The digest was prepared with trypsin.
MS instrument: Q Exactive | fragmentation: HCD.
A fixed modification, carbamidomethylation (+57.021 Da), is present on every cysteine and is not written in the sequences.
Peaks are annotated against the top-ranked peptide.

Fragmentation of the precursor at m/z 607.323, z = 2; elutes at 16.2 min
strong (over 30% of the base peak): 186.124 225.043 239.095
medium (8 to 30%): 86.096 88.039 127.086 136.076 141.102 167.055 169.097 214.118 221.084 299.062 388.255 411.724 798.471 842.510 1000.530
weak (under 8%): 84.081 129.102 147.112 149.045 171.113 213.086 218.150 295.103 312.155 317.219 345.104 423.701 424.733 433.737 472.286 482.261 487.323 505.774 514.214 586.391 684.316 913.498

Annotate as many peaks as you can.
147.112 y1+ +K, 218.150 y2+ +A, 317.219 y3+ +V, 388.255 y4+ +A, 487.323 y5+ +V, 586.391 y6+ +V, 798.471 y8+ +PD, 913.498 y9+ +D, 1000.530 y10+ +S, 214.118 b2+ +NV, 129.102 y1-H2O+, 186.124 a2+, 312.155 int PDV, 482.261 int PDVVA, 84.081 immonium K-NH3, 88.039 immonium D

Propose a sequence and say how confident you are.
NVSDPDVVAVAK (prob. 99%)